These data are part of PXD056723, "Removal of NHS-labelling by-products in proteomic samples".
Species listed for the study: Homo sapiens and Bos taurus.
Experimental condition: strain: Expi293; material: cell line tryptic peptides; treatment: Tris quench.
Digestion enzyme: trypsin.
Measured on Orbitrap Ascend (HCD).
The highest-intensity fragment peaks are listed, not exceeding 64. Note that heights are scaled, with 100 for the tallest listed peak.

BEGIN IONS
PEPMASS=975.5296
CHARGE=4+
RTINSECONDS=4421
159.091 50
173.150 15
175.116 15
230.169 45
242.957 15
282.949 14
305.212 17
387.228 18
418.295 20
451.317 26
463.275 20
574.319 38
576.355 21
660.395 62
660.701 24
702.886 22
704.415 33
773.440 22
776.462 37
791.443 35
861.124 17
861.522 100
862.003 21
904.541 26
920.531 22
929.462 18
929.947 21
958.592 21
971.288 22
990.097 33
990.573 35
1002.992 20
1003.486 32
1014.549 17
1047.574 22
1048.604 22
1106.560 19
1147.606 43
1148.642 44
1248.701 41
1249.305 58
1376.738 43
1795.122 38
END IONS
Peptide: (+304.21)-SALQSINEWAAQTTDGK(+304.21)LPEVTK(+304.21)DVER, 90%
Modified residues: a TMTpro tag on the N-terminus, a TMTpro tag on K17 and a TMTpro tag on K23
Monoisotopic mass: 3898.1258 Da
Matched intensity: 39%
Backbone bonds with an ion: 10 of 26
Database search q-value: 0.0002
Measured neutral mass: 3898.089 Da
Labelled peaks: 159.091 imm W; 175.116 y1; 305.212 intact tag; 463.275 b2; 576.355 b3; 660.395 y12+++; 704.415 b4; 773.440 b5-H2O; 791.443 b5; 904.541 b6; 971.288 p-NH3++++; 990.097 y12++; 1047.574 y13++; 1147.606 b8; 1148.642 y15++; 1376.738 y19++